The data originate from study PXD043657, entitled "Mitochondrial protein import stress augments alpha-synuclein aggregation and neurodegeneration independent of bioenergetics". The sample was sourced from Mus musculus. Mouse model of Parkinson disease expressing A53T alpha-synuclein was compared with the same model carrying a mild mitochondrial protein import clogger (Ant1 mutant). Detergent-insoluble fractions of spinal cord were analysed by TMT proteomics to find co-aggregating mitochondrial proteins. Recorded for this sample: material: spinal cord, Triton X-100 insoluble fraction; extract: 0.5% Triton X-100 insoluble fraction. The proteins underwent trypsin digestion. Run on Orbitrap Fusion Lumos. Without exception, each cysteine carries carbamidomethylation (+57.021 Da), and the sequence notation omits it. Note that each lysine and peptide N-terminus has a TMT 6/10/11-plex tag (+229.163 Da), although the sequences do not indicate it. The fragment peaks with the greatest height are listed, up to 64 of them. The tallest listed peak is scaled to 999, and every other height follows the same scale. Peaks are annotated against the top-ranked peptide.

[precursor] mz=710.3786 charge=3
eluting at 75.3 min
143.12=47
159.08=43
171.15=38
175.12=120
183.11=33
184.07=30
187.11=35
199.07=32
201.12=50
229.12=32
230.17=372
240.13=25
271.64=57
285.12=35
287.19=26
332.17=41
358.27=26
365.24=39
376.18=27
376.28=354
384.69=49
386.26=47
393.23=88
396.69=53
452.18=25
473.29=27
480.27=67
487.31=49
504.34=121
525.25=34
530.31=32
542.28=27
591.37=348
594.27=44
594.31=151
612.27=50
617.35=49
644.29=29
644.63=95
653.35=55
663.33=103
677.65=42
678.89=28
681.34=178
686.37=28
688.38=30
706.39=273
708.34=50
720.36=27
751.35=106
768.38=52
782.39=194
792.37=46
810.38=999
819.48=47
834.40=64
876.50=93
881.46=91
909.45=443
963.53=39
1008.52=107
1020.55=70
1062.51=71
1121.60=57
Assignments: 376.28 y1 +K, 504.34 y2 +Q, 591.37 y3 +S, 706.39 y4 +D, 819.48 y5 +L, 876.50 y6 +G, 963.53 y7 +S, 1020.55 y8 +G, 1121.60 y9 +T, 393.23 b1 +Y, 480.27 b2 +S, 594.31 b3 +N, 681.34 b4 +S, 810.38 b5 +E, 909.45 b6 +V, 1008.52 b7 +V, 358.27 y1-H2O, 487.31 y2-NH3, 688.38 y4-H2O, 663.33 b4-H2O, 792.37 b5-H2O, 365.24 a1, 653.35 a4, 782.39 a5, 881.46 a6, 159.08 TG internal, 183.11 VT-H2O internal, 201.12 VT internal, 229.12 EV internal, 230.17 intact tag
Possible peptides:
* YSNSEVVTGSGLDSQK | 99%
Calculated monoisotopic mass: 2128.1054 Da
Precursor error: +4.0 ppm
Explained intensity: 75%
Backbone bonds with an ion: 15 of 15
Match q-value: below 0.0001
Species: Mus musculus
Observed mass: 2128.114 Da
Order taken from the database: none